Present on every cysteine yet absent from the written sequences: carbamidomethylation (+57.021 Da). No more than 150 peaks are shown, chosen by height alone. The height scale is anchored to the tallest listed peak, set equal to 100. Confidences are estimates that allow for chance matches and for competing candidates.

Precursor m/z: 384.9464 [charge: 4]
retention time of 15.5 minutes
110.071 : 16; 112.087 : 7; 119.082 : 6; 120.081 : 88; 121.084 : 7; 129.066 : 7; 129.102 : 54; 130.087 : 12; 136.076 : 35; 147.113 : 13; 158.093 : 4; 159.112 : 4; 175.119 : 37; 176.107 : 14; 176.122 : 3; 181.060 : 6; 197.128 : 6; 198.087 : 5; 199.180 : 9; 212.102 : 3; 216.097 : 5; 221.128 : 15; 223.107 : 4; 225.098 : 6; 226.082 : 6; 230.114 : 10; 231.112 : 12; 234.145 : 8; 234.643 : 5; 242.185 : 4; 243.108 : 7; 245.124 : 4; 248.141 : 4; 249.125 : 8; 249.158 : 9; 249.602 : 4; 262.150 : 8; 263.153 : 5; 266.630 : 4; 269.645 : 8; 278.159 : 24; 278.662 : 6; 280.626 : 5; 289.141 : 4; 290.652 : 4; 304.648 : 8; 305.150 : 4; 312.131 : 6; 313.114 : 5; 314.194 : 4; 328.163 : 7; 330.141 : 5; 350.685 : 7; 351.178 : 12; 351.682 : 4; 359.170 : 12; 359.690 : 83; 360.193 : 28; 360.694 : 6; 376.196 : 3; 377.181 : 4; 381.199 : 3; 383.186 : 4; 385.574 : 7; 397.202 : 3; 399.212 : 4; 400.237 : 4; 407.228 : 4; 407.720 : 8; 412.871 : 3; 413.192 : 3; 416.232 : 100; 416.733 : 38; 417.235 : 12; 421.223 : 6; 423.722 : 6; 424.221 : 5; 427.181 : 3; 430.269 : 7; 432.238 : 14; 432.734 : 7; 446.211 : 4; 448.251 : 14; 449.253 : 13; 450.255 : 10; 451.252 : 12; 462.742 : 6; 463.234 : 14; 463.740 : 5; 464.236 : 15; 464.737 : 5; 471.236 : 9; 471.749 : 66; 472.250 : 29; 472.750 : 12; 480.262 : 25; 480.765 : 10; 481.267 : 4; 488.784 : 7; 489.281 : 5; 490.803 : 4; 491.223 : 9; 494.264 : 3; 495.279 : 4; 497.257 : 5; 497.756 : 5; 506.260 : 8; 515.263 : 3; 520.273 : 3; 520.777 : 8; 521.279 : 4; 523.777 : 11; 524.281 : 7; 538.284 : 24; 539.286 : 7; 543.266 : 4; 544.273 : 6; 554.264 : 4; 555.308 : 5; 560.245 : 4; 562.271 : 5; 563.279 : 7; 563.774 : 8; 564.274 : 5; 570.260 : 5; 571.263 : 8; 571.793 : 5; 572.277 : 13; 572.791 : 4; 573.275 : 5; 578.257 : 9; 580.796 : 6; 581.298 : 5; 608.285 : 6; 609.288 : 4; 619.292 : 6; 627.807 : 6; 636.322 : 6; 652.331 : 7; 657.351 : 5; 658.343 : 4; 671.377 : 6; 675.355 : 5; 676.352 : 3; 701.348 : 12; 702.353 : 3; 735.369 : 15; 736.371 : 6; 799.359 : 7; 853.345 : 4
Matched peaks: 110.071 imm H; 112.087 imm R-NH3; 120.081 imm F; 121.084 imm F iso1; 136.076 imm Y; 158.093 y1-NH3; 175.119 y1; 176.122 y1 iso1; 198.087 internal-SQ-H2O; 212.102 internal-TQ-H2O; 216.097 internal-SQ; 221.128 a2; 225.098 internal-SH; 230.114 internal-TQ; 231.112 b2-H2O; 234.643 y3 2+; 243.108 internal-QN; 249.125 b2; 269.645 y4-NH3 2+; 278.159 y4 2+; 278.662 y4 2+ iso1; 312.131 internal-QNS-H2O; 314.194 y2-NH3; 330.141 internal-QNS; 350.685 y5-H2O 2+; 351.178 y5-NH3 2+; 351.682 y5-NH3 2+ iso1; 359.170 b3-H2O; 359.690 y5 2+; 360.193 y5 2+ iso1; 360.694 y5 2+ iso2; 377.181 b3; 381.199 internal-SHR; 407.228 y6-H2O 2+; 407.720 y6-NH3 2+; 416.232 y6 2+; 416.733 y6 2+ iso1; 417.235 y6 2+ iso2; 451.252 y3-NH3; 471.749 y7-NH3 2+; 472.250 y7-NH3 2+ iso1; 472.750 y7-NH3 2+ iso2; 480.262 y7 2+; 480.765 y7 2+ iso1; 481.267 y7 2+ iso2; 491.223 b4; 515.263 y8-NH3 2+; 523.777 y8 2+; 524.281 y8 2+ iso1; 538.284 y4-NH3; 539.286 y4-NH3 iso1; 555.308 y4; 560.245 b5-H2O; 571.793 y9-H2O 2+; 578.257 b5; 580.796 y9 2+; 581.298 y9 2+ iso1; 701.348 y5-NH3; 702.353 y5-NH3 iso1
Top candidate: FTQNSQLYSHRR 99%
Formula: C66H101N23O20
Monoisotopic mass: 1535.7593 Da
Mass error: -1.8 ppm
Matched intensity: 60%
Bonds covered: 9 of 11
Neutral mass: 1535.756 Da
Order taken from the database: F1-T2, H10-R11

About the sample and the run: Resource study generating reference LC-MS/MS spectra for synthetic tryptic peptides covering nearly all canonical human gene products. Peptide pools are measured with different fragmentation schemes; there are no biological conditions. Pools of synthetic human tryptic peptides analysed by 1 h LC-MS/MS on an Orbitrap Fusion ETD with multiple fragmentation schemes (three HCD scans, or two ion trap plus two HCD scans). The sample: run type: standard. Fragmentation: HCD. Origin: chemical peptide synthesis.